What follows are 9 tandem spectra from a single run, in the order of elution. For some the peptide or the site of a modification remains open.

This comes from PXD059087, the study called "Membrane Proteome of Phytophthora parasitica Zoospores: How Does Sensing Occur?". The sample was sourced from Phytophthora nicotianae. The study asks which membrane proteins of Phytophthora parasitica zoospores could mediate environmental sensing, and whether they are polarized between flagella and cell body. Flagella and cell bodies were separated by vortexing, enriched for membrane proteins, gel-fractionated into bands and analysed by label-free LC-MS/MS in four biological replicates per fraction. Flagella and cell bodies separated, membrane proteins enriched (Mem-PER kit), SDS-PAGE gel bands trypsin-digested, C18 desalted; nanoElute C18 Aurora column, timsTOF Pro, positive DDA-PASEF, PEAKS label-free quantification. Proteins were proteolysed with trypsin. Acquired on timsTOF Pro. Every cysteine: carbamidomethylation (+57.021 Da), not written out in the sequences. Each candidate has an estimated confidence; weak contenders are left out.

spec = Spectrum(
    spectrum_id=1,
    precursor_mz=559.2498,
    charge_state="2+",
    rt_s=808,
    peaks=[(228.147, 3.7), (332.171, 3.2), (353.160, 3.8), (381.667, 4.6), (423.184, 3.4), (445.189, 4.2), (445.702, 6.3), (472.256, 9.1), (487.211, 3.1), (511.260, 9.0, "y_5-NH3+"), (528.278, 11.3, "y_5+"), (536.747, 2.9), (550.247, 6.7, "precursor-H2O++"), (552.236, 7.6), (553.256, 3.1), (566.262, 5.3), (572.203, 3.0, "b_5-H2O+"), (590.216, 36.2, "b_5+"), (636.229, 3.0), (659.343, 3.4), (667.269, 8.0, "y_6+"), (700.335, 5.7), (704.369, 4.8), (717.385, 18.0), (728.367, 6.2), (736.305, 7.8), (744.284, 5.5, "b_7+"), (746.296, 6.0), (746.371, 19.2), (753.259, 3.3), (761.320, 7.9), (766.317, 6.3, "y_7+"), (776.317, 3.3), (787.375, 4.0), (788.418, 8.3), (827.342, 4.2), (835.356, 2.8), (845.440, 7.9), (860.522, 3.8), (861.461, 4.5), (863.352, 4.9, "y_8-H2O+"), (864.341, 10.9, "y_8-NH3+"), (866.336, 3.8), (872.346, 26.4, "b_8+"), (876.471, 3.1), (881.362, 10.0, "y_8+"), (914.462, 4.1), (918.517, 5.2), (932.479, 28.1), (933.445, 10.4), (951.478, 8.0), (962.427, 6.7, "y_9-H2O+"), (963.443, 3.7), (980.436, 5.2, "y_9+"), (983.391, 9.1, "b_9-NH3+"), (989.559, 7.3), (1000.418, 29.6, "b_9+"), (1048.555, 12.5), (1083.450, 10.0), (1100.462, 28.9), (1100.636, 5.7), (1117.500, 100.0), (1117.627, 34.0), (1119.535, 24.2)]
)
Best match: HVDVDPGQQV, carrying an aluminium ion in place of three protons (+23.958 Da) at an undetermined site (prob. 90%)
Protein: MARVEL domain-containing protein (L914_10627, W2N8Q4)

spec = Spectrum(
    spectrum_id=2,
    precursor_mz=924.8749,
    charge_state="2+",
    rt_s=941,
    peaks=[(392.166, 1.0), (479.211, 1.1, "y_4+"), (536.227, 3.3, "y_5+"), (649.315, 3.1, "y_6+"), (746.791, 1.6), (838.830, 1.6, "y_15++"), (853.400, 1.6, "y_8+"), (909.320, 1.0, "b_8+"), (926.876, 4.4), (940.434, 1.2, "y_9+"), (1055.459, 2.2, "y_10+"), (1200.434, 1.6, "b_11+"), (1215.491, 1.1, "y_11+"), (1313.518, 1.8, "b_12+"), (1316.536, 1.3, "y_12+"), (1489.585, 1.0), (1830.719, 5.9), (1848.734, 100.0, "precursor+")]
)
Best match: ATGE(+14.02)CTCDSGFIGSGCR (prob. 85%)
Modifications: methylation on E4
Error: +6.3 ppm
Order not fixed by the main ion series: A1-T2, G3-C5, G10-F11, S14-R17

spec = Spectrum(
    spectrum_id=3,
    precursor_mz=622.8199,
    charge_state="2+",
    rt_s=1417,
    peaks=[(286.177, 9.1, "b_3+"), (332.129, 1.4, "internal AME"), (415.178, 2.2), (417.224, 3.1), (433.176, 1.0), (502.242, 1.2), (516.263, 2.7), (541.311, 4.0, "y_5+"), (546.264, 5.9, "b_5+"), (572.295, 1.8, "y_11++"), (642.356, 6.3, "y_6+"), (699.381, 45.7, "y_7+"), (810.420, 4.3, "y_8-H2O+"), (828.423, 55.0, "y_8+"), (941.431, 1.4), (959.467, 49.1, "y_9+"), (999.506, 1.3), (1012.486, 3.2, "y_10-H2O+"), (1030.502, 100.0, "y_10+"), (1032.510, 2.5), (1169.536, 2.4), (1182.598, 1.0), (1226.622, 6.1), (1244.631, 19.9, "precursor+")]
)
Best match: TIAMEGTD(-18.01)GLVR (prob. 80%); or TIAMEGT(-18.01)DGLVR (prob. 5%)
Positional isomers that this scan does not fully resolve.
Protein: ATP synthase subunit beta (AM587_10013144, W2GK80)

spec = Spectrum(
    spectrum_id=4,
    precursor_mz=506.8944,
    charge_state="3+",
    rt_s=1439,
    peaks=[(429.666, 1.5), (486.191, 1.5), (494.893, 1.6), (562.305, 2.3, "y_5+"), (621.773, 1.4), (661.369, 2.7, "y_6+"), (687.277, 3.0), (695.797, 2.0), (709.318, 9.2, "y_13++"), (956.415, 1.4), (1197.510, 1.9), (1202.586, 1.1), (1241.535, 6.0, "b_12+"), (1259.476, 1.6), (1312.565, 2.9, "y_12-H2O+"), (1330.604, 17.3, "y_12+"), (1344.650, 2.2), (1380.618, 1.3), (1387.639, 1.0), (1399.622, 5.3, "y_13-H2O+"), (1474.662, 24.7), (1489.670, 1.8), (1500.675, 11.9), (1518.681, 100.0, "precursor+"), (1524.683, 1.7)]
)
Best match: TSSQITSDVIGNMK with a calcium ion in place of two protons (+37.947 Da) (unlocalised) (prob. 40%)

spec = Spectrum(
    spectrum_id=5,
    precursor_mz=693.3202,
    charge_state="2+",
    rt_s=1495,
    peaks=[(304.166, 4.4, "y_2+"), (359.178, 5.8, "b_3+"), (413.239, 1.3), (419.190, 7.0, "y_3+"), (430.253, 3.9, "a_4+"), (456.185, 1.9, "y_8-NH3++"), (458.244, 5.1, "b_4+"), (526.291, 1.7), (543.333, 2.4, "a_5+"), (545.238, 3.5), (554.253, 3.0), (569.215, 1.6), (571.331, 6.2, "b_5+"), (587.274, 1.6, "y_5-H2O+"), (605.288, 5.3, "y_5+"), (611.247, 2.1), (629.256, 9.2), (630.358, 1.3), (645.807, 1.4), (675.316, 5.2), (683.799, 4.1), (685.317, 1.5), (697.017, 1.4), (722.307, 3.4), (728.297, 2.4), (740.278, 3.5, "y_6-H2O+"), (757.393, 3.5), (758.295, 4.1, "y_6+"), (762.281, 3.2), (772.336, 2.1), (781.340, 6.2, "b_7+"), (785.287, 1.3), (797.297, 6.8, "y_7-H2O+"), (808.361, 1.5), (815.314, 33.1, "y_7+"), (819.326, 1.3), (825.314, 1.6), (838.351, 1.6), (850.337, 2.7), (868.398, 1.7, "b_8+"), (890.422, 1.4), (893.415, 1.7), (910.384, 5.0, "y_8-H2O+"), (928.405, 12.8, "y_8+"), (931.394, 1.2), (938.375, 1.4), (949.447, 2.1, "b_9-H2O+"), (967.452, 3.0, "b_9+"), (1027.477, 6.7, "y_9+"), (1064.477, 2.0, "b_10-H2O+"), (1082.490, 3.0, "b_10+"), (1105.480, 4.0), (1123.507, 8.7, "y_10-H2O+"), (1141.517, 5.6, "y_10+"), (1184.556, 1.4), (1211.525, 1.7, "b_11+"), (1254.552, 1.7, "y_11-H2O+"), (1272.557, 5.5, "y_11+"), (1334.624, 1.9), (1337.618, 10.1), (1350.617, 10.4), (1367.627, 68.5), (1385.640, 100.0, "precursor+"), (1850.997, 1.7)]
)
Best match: IMNVIGESVDER plus an aluminium ion in place of three protons (+23.958 Da), site not determined (prob. 90%)
Protein: ATP synthase subunit beta (AM587_10013144, W2GK80)

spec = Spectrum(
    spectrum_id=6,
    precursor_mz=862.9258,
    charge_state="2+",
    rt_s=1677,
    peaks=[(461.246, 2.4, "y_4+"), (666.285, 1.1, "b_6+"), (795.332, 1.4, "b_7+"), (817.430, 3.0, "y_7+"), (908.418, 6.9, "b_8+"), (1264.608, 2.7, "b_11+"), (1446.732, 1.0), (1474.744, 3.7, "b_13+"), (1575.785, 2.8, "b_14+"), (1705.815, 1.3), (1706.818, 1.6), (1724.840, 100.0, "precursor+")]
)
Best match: AQDVDHELPMKPITM (prob. 90%)
Modifications: none
Error: +5.6 ppm
Termini: one end was not made by the enzyme
Order not fixed by the main ion series: A1-H6, P9-K11, P12-I13

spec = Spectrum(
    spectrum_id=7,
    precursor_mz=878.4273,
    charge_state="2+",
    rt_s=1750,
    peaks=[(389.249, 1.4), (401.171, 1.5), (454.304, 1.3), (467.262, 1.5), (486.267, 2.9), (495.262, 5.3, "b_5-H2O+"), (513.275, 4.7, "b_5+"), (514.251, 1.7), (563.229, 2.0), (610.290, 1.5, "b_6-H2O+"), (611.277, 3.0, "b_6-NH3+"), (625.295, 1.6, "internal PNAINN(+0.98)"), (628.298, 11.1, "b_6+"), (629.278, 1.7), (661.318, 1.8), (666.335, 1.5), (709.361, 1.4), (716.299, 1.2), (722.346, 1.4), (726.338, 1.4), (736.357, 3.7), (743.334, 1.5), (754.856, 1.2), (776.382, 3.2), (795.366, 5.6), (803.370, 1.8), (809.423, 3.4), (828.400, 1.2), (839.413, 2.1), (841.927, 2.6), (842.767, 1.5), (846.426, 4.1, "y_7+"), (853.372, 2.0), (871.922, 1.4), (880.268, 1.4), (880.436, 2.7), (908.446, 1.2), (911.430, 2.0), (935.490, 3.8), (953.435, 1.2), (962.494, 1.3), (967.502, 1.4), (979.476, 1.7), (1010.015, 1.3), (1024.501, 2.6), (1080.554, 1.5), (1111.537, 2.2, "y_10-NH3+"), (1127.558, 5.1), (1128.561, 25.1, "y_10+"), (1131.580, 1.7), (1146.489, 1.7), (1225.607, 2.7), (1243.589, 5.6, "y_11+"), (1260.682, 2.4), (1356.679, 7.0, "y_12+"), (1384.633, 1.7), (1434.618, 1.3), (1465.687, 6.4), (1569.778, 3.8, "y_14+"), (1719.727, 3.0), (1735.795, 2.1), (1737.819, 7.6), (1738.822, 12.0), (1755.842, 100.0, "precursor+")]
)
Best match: EGVNLDPNAINN(+0.98)DIEK (prob. 35%); or EGVNLDPNAIN(+0.98)NDIEK (prob. 35%); or EGVNLDPN(+0.98)AINNDIEK (prob. 10%)
Positional isomers that this scan does not fully resolve.

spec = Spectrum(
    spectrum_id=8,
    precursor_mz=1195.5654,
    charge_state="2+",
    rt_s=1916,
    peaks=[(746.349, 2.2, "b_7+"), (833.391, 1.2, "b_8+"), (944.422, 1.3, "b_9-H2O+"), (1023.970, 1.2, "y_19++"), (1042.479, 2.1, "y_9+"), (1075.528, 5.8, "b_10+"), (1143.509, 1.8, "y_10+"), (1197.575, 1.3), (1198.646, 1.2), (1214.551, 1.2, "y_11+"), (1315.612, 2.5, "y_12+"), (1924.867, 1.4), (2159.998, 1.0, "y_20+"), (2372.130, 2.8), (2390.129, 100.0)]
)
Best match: TQ(+0.98)LSTDVSEITATSDTFETNTK (prob. 85%)
Modifications: deamidation on Q2
Error: +5.9 ppm
Order not fixed by the main ion series: T1-Q2, S4-V7, E9-I10, S14-K22

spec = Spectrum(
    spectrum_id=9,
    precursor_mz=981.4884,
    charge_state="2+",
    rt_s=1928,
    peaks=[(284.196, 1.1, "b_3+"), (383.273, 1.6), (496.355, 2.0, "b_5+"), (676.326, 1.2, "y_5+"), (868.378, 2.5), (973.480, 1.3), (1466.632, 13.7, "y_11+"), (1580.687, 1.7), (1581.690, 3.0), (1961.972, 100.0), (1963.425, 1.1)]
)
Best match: LLGVLPQE(+14.02)DCFNCQVR (prob. 25%); or LLGVLPQED(+14.02)CFNCQVR (prob. 15%)
Positional isomers that this scan does not fully resolve.